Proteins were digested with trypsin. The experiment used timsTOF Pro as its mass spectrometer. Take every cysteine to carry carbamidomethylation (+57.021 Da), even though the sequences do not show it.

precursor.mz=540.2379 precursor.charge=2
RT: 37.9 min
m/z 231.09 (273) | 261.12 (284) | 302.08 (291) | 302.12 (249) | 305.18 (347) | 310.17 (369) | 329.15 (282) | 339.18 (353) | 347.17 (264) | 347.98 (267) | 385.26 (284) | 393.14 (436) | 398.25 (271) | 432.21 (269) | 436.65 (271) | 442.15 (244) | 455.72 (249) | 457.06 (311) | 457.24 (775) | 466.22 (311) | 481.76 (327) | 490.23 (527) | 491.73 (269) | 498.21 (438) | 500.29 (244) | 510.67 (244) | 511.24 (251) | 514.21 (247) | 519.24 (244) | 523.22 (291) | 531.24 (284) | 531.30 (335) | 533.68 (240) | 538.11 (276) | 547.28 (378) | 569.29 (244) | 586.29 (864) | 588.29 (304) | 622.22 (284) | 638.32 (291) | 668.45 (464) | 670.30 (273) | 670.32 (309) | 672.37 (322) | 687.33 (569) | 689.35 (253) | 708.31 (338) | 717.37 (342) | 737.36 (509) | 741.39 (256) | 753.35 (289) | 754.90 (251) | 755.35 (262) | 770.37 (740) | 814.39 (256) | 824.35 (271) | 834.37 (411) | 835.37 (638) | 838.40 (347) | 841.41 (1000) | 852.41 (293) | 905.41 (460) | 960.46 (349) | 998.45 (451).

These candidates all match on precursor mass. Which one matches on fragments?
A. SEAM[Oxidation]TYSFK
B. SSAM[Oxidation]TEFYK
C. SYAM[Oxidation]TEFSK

SSAM[Oxidation]TEFYK, listed as B. Looking at matched b and y ions, we get 1 for A, 7 for B and 0 for C.

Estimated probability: 0.99
Assigned peaks:
| m/z | ion |
|---|---|
| 310.17 | y2 |
| 329.15 | b4-CH4SO |
| 393.14 | b4 |
| 457.24 | y3 |
| 531.24 | parent-H2O 2+ |
| 586.29 | y4 |
| 670.30 | y5-NH3 |
| 687.33 | y5 |
| 770.37 | y6-CH4SO |
| 834.37 | y6 |
| 841.41 | y7-CH4SO |
| 905.41 | y7 |